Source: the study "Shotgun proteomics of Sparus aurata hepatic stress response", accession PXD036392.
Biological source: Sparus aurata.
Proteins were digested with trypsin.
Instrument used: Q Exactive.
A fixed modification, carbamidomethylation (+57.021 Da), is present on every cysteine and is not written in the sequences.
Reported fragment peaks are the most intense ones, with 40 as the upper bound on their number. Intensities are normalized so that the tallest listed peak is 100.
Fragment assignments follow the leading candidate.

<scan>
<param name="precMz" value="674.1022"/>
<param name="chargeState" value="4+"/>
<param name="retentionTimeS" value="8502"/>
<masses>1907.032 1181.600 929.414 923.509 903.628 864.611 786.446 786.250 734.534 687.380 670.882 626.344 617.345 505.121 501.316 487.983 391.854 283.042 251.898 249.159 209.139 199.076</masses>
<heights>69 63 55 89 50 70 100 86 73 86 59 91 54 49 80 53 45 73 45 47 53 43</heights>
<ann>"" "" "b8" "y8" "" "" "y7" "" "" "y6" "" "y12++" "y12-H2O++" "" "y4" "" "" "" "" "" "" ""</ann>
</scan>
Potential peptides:
- MQAERPDTMLGIVSGALHVADVNLR | 0.90
Mods: none; Chemical formula: C114H193N35O36S2; Calculated mass: 2692.3789 Da; Precursor mass error: +0.3 ppm; Matched intensity: 39%; Cleavages seen: 6 of 24; Taxon: Sparus aurata; Observed mass: 2692.380 Da